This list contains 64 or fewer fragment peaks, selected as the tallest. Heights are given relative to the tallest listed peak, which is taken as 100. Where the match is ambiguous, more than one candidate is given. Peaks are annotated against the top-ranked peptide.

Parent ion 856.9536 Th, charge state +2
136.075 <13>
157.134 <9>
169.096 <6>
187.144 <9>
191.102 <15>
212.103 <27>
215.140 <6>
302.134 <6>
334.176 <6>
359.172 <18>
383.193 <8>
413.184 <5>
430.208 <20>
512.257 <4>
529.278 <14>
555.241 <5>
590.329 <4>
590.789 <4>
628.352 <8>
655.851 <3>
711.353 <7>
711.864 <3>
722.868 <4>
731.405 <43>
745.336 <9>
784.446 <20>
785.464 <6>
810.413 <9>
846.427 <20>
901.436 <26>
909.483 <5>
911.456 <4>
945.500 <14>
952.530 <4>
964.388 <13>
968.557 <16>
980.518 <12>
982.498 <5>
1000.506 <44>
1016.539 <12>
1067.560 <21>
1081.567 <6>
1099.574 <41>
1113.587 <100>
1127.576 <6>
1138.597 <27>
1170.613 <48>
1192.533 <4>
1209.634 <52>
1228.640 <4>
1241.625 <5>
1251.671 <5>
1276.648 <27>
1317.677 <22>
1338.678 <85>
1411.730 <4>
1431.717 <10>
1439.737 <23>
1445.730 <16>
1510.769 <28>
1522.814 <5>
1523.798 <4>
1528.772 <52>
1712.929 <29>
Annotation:
* 1528.772 = y(15)
* 1170.613 = y(12)
* 1000.506 = y(10)
* 1099.574 = y(11)
* 1510.769 = y(15)-H2O
* 901.436 = y(9)
* 1317.677 = y(13)
* 430.208 = int(PNFA)
* 359.172 = int(PNF)
* 968.557 = b(9)
* 191.102 = y(2)
* 529.278 = int(PNFAV)
* 1431.717 = y(14)
* 157.134 = a(2)
* 745.336 = y(8)
* 1081.567 = y(11)-H2O
* 302.134 = y(3)-H2O
* 982.498 = y(10)-H2O
* 555.241 = int(PADAAE)
Suggested sequence: AIPNFAVVRPADAAETA [99%]
PTMs: none | Elemental formula: C76H121N21O24 | Monoisotopic mass: 1711.8893 Da | Specificity: one end was not made by the enzyme

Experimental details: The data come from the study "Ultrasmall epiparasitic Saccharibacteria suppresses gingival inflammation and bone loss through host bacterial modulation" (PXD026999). Taxon: Schaalia odontolytica. The study asks how association with the ultrasmall epibiont Saccharibacteria (TM7) changes its host bacterium Schaalia odontolytica XH001 and its ability to induce periodontal inflammation. Cell wall proteomes of XH001 cultures with and without the TM7 epibiont (5 biological replicates each) were compared by nanoLC-MS/MS. Sample details: material: cell wall; medium: brain heart infusion (BHI) broth; time: 24 h growth; extract: mutanolysin-released cell wall proteins. The protease used was trypsin. Source instrument: Orbitrap Fusion.